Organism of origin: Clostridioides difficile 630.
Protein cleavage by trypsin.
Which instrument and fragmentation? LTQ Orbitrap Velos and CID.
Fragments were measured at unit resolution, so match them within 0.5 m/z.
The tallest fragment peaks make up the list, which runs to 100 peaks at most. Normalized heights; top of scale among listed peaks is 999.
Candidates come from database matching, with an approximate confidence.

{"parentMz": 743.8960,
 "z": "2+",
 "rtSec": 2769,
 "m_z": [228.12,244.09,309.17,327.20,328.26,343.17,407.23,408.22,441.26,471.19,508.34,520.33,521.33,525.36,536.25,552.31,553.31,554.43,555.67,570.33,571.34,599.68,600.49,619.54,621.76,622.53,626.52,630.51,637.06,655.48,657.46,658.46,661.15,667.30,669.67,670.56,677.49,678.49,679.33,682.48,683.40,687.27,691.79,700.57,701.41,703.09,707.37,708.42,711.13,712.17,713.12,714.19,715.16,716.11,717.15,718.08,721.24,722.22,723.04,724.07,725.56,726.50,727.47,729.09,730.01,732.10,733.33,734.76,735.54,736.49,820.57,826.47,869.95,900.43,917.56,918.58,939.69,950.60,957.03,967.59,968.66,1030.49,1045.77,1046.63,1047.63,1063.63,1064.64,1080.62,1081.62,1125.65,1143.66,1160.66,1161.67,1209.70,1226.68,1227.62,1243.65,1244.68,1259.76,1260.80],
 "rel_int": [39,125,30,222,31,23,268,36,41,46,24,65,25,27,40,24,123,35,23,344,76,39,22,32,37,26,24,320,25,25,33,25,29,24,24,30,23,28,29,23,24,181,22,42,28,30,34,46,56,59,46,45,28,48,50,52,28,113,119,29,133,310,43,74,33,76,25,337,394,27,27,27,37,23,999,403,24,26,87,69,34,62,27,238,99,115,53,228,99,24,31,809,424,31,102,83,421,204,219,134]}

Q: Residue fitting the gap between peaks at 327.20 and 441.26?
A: Difference 114.06, in line with asparagine (N) (residue mass 114.04).

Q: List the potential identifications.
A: NLVNEPSNVIYPK
Match confidence: 99%

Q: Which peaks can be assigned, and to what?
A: {"b2+": 228.12, "y2+": 244.09, "b3-H2O+": 309.17, "b3+": 327.20, "y3+": 407.23, "y3+ isotope": 408.22, "b4+": 441.26, "y4+": 520.33, "y4+ isotope": 521.33, "b5-H2O+": 552.31, "b5-NH3+": 553.31, "b5-NH3+ isotope": 554.43, "b5+": 570.33, "b5+ isotope": 571.34, "y5+": 619.54, "y11++": 630.51, "b6+": 667.30, "y12++": 687.27, "prec-H2O++": 734.76, "y7+": 820.57, "y8+": 917.56, "y8+ isotope": 918.58, "b9+": 967.59, "b9+ isotope": 968.66, "y9+": 1046.63, "y9+ isotope": 1047.63, "b10-NH3+": 1063.63, "b10-NH3+ isotope": 1064.64, "b10+": 1080.62, "b10+ isotope": 1081.62, "y10-NH3+": 1143.66, "y10+": 1160.66, "y10+ isotope": 1161.67, "b11-NH3+": 1226.68, "b11-NH3+ isotope": 1227.62, "b11+": 1243.65, "b11+ isotope": 1244.68, "y11+": 1259.76, "y11+ isotope": 1260.80}